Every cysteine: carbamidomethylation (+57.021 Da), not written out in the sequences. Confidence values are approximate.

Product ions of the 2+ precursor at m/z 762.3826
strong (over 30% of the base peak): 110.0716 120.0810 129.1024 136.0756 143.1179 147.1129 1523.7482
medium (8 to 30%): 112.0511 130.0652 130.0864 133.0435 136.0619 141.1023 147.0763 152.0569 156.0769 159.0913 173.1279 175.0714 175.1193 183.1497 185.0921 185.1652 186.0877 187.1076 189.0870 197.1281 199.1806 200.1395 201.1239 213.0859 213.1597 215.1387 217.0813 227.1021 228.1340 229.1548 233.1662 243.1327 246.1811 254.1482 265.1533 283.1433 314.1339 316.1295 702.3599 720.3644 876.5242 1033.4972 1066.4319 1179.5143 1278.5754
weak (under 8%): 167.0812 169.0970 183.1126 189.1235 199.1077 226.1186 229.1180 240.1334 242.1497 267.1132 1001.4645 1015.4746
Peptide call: SSDDDKGFVDLVVK [fairly confident]
Molecular formula: C66H106N16O25
Calculated monoisotopic mass: 1522.7515 Da
Mass error: -0.6 ppm
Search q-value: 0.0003
Protein: NADH-cytochrome b5 reductase 3 (Cyb5r3, Q9DCN2)
Protein's organism: Mus musculus
Termini: one end was not made by the enzyme
Fragment annotation: 120.0810 -> Imm-F, 129.1024 -> y1-H2O+, 130.0864 -> y1-NH3+, 147.0763 -> a2+, 147.1129 -> y1+, 175.0714 -> b2+, 229.1548 -> y2-NH3+, 246.1811 -> y2+, 876.5242 -> y8+, 1066.4319 -> b10+, 1179.5143 -> b11+, 1278.5754 -> b12+, 1523.7482 -> precursor+

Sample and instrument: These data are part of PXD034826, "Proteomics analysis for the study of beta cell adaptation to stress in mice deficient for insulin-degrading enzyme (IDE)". Sampled organism(s): Mus musculus. Recorded for this sample: strain: NOD; material: pancreatic islets. Protease: trypsin. The measurements were made on timsTOF. The software merged each recognised isotope cluster into one peak at charge 1.